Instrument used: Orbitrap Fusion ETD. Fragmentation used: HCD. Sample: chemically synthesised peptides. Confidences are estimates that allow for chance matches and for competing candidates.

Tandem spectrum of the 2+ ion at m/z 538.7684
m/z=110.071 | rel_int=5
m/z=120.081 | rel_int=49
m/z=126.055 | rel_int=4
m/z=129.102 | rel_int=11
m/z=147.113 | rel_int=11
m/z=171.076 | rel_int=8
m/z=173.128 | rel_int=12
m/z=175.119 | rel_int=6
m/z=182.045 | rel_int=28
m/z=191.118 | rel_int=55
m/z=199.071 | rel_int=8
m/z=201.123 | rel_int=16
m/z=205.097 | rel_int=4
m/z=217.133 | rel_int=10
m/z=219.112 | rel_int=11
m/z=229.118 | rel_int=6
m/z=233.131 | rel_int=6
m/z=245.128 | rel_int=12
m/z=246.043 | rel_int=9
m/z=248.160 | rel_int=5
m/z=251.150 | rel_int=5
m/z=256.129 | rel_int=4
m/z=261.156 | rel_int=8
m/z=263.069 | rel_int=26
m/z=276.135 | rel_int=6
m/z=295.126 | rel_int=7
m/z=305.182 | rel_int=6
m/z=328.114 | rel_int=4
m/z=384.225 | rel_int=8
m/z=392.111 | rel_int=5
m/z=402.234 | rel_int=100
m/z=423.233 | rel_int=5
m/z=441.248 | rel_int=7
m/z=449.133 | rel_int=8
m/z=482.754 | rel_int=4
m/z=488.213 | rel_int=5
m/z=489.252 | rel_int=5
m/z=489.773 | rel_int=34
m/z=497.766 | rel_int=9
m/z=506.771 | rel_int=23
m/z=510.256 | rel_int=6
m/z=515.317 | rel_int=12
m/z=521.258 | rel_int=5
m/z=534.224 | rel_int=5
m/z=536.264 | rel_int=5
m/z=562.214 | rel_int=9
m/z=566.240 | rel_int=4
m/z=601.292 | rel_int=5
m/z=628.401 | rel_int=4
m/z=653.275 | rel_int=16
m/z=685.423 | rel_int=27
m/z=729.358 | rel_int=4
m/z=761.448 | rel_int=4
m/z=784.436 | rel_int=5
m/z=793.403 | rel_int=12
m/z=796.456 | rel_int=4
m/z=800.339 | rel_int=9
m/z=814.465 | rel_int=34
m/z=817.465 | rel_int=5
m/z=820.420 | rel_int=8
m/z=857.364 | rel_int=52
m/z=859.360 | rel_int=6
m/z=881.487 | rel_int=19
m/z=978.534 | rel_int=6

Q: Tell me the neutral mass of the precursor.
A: 1075.522 Da, obtained as 2 × (m/z − 1.00728).

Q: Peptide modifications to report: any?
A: Affirmative: oxidation on M2.

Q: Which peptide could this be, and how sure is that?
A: DM[Oxidation]EGLIPGTK (0.99)

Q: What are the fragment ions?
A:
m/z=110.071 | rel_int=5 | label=?
m/z=120.081 | rel_int=49 | label=?
m/z=126.055 | rel_int=4 | label=?
m/z=129.102 | rel_int=11 | label=y1-18
m/z=147.113 | rel_int=11 | label=y1
m/z=171.076 | rel_int=8 | label=?
m/z=173.128 | rel_int=12 | label=?
m/z=175.119 | rel_int=6 | label=?
m/z=182.045 | rel_int=28 | label=?
m/z=191.118 | rel_int=55 | label=?
m/z=199.071 | rel_int=8 | label=b2-64
m/z=201.123 | rel_int=16 | label=?
m/z=205.097 | rel_int=4 | label=?
m/z=217.133 | rel_int=10 | label=?
m/z=219.112 | rel_int=11 | label=?
m/z=229.118 | rel_int=6 | label=?
m/z=233.131 | rel_int=6 | label=?
m/z=245.128 | rel_int=12 | label=?
m/z=246.043 | rel_int=9 | label=?
m/z=248.160 | rel_int=5 | label=y2
m/z=251.150 | rel_int=5 | label=?
m/z=256.129 | rel_int=4 | label=PGT internal
m/z=261.156 | rel_int=8 | label=?
m/z=263.069 | rel_int=26 | label=b2
m/z=276.135 | rel_int=6 | label=?
m/z=295.126 | rel_int=7 | label=?
m/z=305.182 | rel_int=6 | label=y3
m/z=328.114 | rel_int=4 | label=b3-64
m/z=384.225 | rel_int=8 | label=y4-18
m/z=392.111 | rel_int=5 | label=b3
m/z=402.234 | rel_int=100 | label=y4
m/z=423.233 | rel_int=5 | label=?
m/z=441.248 | rel_int=7 | label=?
m/z=449.133 | rel_int=8 | label=b4
m/z=482.754 | rel_int=4 | label=?
m/z=488.213 | rel_int=5 | label=?
m/z=489.252 | rel_int=5 | label=?
m/z=489.773 | rel_int=34 | label=?
m/z=497.766 | rel_int=9 | label=?
m/z=506.771 | rel_int=23 | label=prec-64(2+)
m/z=510.256 | rel_int=6 | label=?
m/z=515.317 | rel_int=12 | label=y5
m/z=521.258 | rel_int=5 | label=?
m/z=534.224 | rel_int=5 | label=a5
m/z=536.264 | rel_int=5 | label=?
m/z=562.214 | rel_int=9 | label=b5
m/z=566.240 | rel_int=4 | label=?
m/z=601.292 | rel_int=5 | label=?
m/z=628.401 | rel_int=4 | label=y6
m/z=653.275 | rel_int=16 | label=?
m/z=685.423 | rel_int=27 | label=y7
m/z=729.358 | rel_int=4 | label=?
m/z=761.448 | rel_int=4 | label=?
m/z=784.436 | rel_int=5 | label=?
m/z=793.403 | rel_int=12 | label=?
m/z=796.456 | rel_int=4 | label=y8-18
m/z=800.339 | rel_int=9 | label=?
m/z=814.465 | rel_int=34 | label=y8
m/z=817.465 | rel_int=5 | label=?
m/z=820.420 | rel_int=8 | label=?
m/z=857.364 | rel_int=52 | label=?
m/z=859.360 | rel_int=6 | label=?
m/z=881.487 | rel_int=19 | label=?
m/z=978.534 | rel_int=6 | label=?